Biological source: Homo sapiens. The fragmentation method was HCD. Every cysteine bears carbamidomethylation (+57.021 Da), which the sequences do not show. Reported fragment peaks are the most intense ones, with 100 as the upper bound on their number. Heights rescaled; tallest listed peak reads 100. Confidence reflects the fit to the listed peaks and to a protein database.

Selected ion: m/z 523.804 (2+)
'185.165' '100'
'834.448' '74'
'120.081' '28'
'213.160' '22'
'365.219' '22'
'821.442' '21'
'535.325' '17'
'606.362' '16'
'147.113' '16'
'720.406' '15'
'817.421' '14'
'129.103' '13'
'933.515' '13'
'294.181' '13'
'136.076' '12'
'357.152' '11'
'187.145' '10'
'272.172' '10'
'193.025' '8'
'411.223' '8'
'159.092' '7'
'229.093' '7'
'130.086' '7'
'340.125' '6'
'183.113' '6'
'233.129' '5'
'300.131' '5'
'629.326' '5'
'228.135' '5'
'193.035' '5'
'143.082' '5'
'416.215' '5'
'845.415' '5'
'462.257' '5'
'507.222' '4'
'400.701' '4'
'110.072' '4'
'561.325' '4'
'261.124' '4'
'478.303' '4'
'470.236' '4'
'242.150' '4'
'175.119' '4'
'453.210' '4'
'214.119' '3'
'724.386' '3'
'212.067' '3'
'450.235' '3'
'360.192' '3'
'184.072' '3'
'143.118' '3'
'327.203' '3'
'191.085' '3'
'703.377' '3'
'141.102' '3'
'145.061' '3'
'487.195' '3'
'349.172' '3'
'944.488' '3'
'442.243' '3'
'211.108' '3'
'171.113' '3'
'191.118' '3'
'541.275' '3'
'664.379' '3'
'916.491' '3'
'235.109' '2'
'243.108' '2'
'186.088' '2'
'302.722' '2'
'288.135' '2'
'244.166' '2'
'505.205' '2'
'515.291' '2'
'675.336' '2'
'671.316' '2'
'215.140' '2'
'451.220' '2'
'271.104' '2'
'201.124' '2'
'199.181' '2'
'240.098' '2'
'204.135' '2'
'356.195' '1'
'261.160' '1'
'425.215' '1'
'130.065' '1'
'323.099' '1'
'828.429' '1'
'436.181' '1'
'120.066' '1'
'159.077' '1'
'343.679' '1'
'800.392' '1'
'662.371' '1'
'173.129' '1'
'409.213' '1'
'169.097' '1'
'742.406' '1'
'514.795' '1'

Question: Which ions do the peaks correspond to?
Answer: 147.11 -> y1, 294.18 -> y2, 365.22 -> y3, 478.30 -> y4, 535.33 -> y5, 606.36 -> y6, 720.41 -> y7, 834.45 -> y8, 933.52 -> y9, 213.16 -> b2, 327.20 -> b3, 129.10 -> y1-H2O, 130.09 -> y1-NH3, 703.38 -> y7-NH3, 817.42 -> y8-NH3, 409.21 -> y8-NH3 2+, 916.49 -> y9-NH3, 664.38 -> b7-H2O, 185.17 -> a2, 514.80 -> precursor-H2O 2+, 515.29 -> precursor-NH3 2+, 143.12 -> int. GI-CO, 171.11 -> int. GI, 186.09 -> int. NA, 214.12 -> int. VN, 229.09 -> int. NN, 242.15 -> int. AGI, 243.11 -> int. NAG, 300.13 -> int. NNA, 356.20 -> int. NAGI, 357.15 -> int. NNAG, 120.08 -> imm. F

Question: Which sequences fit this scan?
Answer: LVNNAGIAFK, 0.99
Likely co-fragmented peptide: INPYVLSDK, 2+, precursor 524.79. Ions: 228.14 -> b2, 349.17 -> y3, 462.26 -> y4, 561.33 -> y5, 724.39 -> y6, 821.44 -> y7